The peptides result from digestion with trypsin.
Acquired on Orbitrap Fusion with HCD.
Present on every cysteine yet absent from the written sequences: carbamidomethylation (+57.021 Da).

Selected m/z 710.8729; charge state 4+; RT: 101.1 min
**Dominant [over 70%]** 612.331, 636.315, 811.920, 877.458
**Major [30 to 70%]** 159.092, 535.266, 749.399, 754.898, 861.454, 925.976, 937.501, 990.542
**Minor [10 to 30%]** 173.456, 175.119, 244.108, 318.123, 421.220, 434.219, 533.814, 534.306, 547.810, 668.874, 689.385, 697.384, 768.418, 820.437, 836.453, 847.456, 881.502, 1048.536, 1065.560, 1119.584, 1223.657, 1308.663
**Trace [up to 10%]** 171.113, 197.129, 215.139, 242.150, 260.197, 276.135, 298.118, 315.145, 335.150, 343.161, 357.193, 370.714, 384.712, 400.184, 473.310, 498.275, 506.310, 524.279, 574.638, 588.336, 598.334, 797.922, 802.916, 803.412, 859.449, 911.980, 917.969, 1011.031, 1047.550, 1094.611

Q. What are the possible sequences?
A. TYRIPHIGGVEIGDNVEIGALTTVCR, 99%

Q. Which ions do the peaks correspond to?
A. b15^2 811.920, y8 877.458, y5 636.315, b11^2 612.331, b14^2 754.898, b17^2 925.976, y9 990.542, y6 749.399, y4 535.266, b16^2 861.454, b12^2 668.874, b7 881.502, y7 820.437, b6 768.418, b4 534.306, y10 1119.584, b10^2 547.810, y3 434.219, b11 1223.657, y1 175.119, b13^2 697.384, y2-NH3 318.123, b3 421.220, b9^2 498.275, b10 1094.611, internal LT-H2O 197.129, y2 335.150, b16^3 574.638, y7-NH3 803.412, internal LT 215.139, b6^2 384.712, b19^2 1011.031, internal IGA 242.150, internal IGDN 400.184, b15-H2O^2 802.916, internal NVE 343.161, a4 506.310
Likely interfering peptide: IGWQTFTDNVIK/2 at m/z 711.38, with b2 171.113, y2 260.197, b3 357.193, y4 473.310, y5 588.336, y6 689.385, y7 836.453, y8 937.501, y9 1065.560, y11 1308.663